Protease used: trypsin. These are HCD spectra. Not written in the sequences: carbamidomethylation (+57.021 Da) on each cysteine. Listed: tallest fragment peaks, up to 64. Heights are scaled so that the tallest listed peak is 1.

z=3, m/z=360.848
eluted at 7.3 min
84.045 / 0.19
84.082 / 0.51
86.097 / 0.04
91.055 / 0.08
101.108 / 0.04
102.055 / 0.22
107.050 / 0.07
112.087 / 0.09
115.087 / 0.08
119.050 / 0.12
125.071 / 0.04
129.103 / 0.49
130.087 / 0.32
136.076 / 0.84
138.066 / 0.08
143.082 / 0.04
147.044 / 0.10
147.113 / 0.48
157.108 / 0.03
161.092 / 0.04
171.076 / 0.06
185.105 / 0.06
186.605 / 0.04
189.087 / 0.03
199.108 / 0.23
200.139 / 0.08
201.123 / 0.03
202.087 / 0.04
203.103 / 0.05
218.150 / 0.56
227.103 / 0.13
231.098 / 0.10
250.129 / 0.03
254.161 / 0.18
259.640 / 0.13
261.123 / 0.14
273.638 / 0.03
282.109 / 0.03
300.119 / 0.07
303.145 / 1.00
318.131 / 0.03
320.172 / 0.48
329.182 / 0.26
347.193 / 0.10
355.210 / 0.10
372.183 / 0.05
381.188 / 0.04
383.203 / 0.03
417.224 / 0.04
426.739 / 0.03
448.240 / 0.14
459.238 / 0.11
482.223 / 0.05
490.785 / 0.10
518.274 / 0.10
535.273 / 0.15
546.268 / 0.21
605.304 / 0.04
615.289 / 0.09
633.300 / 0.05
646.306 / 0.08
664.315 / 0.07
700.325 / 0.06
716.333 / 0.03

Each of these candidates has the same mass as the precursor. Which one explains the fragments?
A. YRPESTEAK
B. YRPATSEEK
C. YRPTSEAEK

The answer is YRPESTEAK, option A. Matched b and y ions by option: 13 for A, 7 for B and 10 for C.

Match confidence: high
Fragment assignments:
303.145 b2-NH3
136.076 imm. Y
218.150 y2
84.082 imm. K-NH3
129.103 y1-H2O
147.113 y1
320.172 b2
130.087 y1-NH3
329.182 y3-H2O
199.108 PE-CO internal
102.055 imm. E
546.268 b4
84.045 imm. E-H2O
254.161 RP internal
535.273 y5
448.240 y4
227.103 PE internal
459.238 y8^2+
347.193 y3
231.098 TE internal
518.274 a4
615.289 b5-H2O
112.087 imm. R-NH3
200.139 y2-H2O
646.306 y6-H2O
664.315 y6
300.119 EST-H2O internal
171.076 ST-H2O internal
633.300 b5
203.103 TE-CO internal
372.183 y7-H2O^2+
381.188 y7^2+
101.108 imm. K
605.304 a5
161.092 ST-CO internal
417.224 b3
201.123 y2-NH3
318.131 EST internal
273.638 b4^2+
716.333 b6-H2O
383.203 RPE internal
189.087 ST internal